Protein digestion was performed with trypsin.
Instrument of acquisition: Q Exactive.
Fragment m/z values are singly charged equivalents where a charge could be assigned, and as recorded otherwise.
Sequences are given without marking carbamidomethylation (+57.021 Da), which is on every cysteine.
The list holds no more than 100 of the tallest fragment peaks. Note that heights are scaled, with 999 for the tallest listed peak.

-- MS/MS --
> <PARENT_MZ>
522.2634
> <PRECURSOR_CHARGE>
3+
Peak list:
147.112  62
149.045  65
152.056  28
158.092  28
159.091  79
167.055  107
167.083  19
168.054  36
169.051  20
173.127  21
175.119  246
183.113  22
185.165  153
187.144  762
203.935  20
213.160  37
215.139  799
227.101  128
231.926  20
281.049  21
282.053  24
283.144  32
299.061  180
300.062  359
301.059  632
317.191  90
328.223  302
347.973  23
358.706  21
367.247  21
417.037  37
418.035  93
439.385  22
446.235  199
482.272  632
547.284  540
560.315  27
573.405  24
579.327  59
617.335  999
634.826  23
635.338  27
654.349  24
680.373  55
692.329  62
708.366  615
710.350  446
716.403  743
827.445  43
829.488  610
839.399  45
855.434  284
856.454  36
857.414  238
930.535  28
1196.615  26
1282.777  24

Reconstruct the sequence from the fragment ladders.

At charge 3+, a precursor m/z of 522.2634 gives a neutral mass of 1563.768 Da.

The y-ion series, read from the C-terminus, with a start of 19.018 (water plus a proton):
y1 175.119: +156.101 = R
y3 317.191: +142.072 = a gap consistent with A + A
y4 446.235: +129.044 = E
y5 547.284: +101.049 = T
y6 710.350: +163.066 = Y
y7 857.414: +147.064 = F
Interval from the last y ion to the full peptide (MH+): 707.36 = an unassigned stretch

b series, N-terminal residue first, counted from a proton (1.007):
b? 367.247: +366.240 = an unassigned stretch
b? 482.272: +115.025 = D
b? 579.327: +97.055 = P
b? 708.366: +129.039 = E
b? 855.434: +147.068 = F

Together the steps give [gap 366.240]DPEFYTE[gap 142.072]R, with each open stretch written as its mass.

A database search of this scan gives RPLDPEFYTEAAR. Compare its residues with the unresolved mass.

Gap 366.240 -> RPL (366.238)
Gap 142.072 -> AA (142.074)
Peptide mass: 1563.768 Da (calculated).

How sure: 0.99
Ion assignments: y_1-NH3 = 158.092 | y_1 = 175.119 | y_3 = 317.191 | b_3 = 367.247 | y_4 = 446.235 | b_4 = 482.272 | y_5 = 547.284 | b_5 = 579.327 | a_6 = 680.373 | y_6-H2O = 692.329 | b_6 = 708.366 | y_6 = 710.350 | a_7 = 827.445 | y_7-H2O = 839.399 | b_7 = 855.434 | y_7 = 857.414